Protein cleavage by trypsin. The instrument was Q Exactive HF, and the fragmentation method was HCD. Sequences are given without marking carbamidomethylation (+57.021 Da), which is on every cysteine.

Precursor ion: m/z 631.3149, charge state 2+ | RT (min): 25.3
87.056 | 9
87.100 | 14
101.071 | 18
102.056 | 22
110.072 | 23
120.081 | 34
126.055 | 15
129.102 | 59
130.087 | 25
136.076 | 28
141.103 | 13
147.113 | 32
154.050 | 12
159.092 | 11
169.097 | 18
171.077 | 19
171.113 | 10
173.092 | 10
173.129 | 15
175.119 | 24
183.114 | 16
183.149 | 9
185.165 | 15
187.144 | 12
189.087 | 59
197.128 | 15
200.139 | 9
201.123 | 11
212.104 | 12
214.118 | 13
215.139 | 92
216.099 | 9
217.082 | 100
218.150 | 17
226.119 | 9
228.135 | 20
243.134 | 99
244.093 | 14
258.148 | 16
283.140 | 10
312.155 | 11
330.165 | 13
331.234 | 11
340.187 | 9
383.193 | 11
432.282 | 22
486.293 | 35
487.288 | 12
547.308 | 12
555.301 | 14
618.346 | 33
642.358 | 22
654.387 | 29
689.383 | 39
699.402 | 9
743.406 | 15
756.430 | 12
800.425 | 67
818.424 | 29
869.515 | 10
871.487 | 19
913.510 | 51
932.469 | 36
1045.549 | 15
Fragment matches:
  87.06 Imm-N
  102.06 Imm-E
  129.10 y1-H2O+
  130.09 y1-NH3+
  147.11 y1+
  189.09 a2+
  200.14 y2-H2O+
  201.12 y2-NH3+
  217.08 b2+
  218.15 y2+
  312.16 b3-H2O+
  330.17 b3+
  331.23 y3+
  432.28 y4+
  547.31 y5+
  618.35 y6+
  689.38 y7+
  818.42 y8+
  932.47 y9+
  1045.55 y10+
Match: SELNEAADTLAK (prob. 90%)
Chemical formula: C52H88N14O22 | Theoretical neutral mass: 1260.6198 Da | Matched intensity: 37% | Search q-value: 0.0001 | Measured neutral mass: 1260.615 Da | Stretches of unproven order: S1-E2